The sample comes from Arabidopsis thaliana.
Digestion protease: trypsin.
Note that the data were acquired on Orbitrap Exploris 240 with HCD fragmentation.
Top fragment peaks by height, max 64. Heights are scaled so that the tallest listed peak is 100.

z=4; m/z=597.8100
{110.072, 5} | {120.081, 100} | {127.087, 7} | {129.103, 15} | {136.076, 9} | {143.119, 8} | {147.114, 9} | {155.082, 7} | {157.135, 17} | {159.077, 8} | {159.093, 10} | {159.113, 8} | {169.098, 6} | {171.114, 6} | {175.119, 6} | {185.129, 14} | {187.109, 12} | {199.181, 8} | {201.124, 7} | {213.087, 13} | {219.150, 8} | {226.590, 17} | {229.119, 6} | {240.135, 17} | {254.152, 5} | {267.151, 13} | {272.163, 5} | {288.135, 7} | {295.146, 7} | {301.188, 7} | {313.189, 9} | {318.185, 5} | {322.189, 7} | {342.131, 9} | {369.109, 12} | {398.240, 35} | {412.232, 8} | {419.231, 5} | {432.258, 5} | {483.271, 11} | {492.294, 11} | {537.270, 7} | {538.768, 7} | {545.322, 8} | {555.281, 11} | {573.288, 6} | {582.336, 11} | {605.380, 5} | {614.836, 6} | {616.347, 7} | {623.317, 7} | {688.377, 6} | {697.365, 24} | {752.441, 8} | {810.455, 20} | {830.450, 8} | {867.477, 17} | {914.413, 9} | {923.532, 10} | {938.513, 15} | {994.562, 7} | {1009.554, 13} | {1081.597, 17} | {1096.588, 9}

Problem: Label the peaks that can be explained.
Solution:
110.07 immonium H
120.08 immonium F
129.10 y1-H2O
147.11 y1
201.12 y2-NH3
240.14 b2-H2O
254.15 int SAL-H2O
272.16 int SAL
342.13 int PDE
412.23 y4
419.23 int FSAL
483.27 y5
555.28 b5-H2O
573.29 b5
582.34 y6
614.84 y12²⁺
688.38 y13²⁺
697.37 y7
810.46 y8
914.41 b8
923.53 y9
994.56 y10
1081.60 y11

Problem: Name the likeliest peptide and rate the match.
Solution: EKDVTPDEVFFSALIDVAGHAK (prob. 99%)
Further peaks fit a co-eluting peptide: VSAADFLGIFR/2 at m/z 598.33, with y1 175.12, b2 187.11, y2 322.19, y4 492.29, y5 605.38, y7 867.48, y8 938.51, y9 1009.55, y10 1096.59